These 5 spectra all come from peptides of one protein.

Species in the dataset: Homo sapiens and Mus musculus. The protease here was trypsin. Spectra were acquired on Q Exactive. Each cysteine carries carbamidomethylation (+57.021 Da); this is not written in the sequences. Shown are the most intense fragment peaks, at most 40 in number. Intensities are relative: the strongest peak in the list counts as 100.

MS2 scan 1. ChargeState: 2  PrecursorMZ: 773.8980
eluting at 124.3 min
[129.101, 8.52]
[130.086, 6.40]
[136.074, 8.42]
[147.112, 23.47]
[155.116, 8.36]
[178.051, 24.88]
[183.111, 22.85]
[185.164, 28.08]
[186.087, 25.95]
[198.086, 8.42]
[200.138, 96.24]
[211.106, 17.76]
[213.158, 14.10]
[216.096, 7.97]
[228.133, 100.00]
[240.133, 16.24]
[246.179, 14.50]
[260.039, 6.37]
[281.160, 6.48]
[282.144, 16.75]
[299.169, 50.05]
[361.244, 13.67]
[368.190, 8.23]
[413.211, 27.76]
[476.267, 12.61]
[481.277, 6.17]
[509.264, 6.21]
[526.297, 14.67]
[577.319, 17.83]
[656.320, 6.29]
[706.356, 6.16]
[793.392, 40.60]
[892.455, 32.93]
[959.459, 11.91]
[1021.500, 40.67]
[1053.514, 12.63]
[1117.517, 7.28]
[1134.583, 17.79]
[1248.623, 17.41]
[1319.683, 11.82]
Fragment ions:
147.112  y1+
361.244  y3+
476.267  y4+
577.319  y5+
706.356  y6+
793.392  y7+
892.455  y8+
1021.500  y9+
1134.583  y10+
1248.623  y11+
228.133  b2+
299.169  b3+
413.211  b4+
526.297  b5+
129.101  y1-H2O+
130.086  y1-NH3+
211.106  b2-NH3+
281.160  b3-H2O+
282.144  b3-NH3+
509.264  b5-NH3+
1053.514  b10-H2O+
200.138  a2+
186.087  AN internal
Possible peptides:
#1 NLANIEVSETDTIK - very high, 99%

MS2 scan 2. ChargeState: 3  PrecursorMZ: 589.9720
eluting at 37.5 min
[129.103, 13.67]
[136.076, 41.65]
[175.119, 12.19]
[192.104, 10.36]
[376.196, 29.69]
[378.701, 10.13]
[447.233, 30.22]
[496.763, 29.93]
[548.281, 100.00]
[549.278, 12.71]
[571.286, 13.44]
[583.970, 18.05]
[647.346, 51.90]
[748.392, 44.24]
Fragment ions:
175.119  y1+
376.196  y3+
447.233  y4+
548.281  y5+
647.346  y6+
748.392  y7+
571.286  b5+
378.701  b7++
583.970  precursor-H2O+++
136.076  imm. Y
Possible peptides:
#1 AVREDKGTYTVTASNR - very high, 99%

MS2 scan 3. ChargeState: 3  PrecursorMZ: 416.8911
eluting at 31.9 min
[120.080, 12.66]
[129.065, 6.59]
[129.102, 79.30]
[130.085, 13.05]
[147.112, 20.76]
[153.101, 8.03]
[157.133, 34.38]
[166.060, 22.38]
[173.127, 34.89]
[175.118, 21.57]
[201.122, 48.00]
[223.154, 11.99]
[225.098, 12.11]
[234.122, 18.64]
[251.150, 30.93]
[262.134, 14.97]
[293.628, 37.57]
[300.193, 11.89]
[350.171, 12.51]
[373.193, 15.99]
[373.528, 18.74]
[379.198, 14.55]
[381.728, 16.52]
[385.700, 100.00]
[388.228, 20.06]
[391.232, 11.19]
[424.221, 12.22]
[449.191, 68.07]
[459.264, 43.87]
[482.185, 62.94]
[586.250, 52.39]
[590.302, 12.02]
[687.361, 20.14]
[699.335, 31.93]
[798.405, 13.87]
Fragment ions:
175.118  y1+
449.191  y3+
225.098  y3++
586.250  y4+
293.628  y4++
699.335  y5+
350.171  y5++
798.405  y6+
379.198  y9+++
251.150  b2+
223.154  a2+
300.193  SLV internal
Possible peptides:
#1 IHSLVLHNCR - very high, 99%

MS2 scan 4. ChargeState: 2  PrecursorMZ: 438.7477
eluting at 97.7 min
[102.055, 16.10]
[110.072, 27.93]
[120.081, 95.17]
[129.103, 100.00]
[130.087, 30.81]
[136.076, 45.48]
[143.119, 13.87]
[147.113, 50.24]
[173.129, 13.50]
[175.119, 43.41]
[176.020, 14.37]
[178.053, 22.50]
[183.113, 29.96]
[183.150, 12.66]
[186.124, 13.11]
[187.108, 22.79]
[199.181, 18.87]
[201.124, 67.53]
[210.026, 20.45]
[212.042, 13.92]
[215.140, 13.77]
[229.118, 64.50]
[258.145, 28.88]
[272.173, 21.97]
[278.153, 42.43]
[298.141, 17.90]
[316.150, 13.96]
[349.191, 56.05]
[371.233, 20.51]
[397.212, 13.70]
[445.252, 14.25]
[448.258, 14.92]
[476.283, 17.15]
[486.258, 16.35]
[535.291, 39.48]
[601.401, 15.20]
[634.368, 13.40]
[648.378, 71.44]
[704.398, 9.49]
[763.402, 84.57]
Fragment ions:
147.113  y1+
278.153  y2+
349.191  y3+
448.258  y4+
535.291  y5+
648.378  y6+
763.402  y7+
229.118  b2+
129.103  y1-H2O+
130.087  y1-NH3+
201.124  a2+
187.108  SV internal
258.145  SVA internal
298.141  DLS-H2O internal
316.150  DLS internal
Possible peptides:
#1 IDLSVAMK - very high, 99%

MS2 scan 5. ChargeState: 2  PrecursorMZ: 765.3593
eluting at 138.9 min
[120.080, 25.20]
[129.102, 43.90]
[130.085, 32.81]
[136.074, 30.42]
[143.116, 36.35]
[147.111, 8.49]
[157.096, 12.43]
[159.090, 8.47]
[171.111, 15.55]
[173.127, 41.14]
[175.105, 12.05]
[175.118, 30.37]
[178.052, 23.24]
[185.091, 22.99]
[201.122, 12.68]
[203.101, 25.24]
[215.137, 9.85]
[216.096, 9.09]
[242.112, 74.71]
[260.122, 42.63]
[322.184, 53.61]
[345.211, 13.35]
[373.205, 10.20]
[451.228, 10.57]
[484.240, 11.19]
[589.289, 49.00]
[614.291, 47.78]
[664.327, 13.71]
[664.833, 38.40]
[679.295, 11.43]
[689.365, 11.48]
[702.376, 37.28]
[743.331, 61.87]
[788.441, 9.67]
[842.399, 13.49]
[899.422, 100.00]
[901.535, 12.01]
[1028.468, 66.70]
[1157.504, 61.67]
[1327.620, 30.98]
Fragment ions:
175.118  y1+
322.184  y2+
451.228  y3+
614.291  y4+
743.331  y5+
842.399  y6+
899.422  y7+
1028.468  y8+
1157.504  y9+
1327.620  y11+
203.101  b2+
260.122  b3+
373.205  b4+
185.091  b2-H2O+
242.112  b3-H2O+
484.240  b5-H2O+
175.105  a2+
345.211  a4+
129.102  GV-CO internal
143.116  GL-CO internal
157.096  GV internal
171.111  GL internal
120.080  imm. F
136.074  imm. Y
Possible peptides:
#1 TTGLEEGVEYEFR - very high, 99%

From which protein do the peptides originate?
Titin (TTN, Q8WZ42, Homo sapiens).